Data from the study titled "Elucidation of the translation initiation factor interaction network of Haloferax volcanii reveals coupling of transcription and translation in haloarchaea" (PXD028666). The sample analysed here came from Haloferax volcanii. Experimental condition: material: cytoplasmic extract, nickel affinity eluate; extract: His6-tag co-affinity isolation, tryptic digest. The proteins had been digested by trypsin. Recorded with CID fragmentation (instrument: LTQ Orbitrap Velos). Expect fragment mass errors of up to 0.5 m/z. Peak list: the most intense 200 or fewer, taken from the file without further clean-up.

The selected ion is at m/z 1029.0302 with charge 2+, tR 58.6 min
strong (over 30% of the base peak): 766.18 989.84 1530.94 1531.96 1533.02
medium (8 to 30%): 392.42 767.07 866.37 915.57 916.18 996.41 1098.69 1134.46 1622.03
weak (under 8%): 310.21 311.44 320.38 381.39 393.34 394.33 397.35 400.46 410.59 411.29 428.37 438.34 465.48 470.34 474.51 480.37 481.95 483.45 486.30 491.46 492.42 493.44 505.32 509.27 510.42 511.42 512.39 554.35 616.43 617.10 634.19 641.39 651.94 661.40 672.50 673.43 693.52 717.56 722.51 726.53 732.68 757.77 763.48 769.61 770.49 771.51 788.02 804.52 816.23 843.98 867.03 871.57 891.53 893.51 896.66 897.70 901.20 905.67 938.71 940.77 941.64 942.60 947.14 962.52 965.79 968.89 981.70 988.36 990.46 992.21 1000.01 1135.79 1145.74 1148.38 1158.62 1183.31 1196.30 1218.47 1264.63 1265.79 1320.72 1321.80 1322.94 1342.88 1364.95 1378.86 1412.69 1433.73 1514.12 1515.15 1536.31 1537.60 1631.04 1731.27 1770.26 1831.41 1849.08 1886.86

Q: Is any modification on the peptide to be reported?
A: No modification to report.

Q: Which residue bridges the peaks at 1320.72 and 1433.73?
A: That is a gap of 113.01, so it matches leucine or isoleucine (L/I) (residue mass 113.08).

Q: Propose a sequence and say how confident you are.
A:
1. QVVTVPLGEGGEEKESGVSR | 99%

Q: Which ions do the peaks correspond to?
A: b(3)-NH3 (310.21), b(4)-H2O (410.59), b(4)-NH3 (411.29), y(5) (505.32), y(14)^2 (717.56), y(15)^2 (766.18), y(17)^2 (866.37), y(8) (891.53), b(9)-H2O (905.67), y(18)^2 (915.57), y(11) (1134.46), y(13) (1320.72), y(14) (1433.73), y(15) (1530.94), y(15) iso1 (1531.96), b(16)-H2O (1622.03)

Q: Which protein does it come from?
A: ArNOG04375 family protein (HVO_0421, D4GRW2), residues 441 to 460.

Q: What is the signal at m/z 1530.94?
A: You are looking at y(15) at m/z 1530.94, which corresponds to the last 15 residues (PLGEGGEEKESGVSR), charge 1+.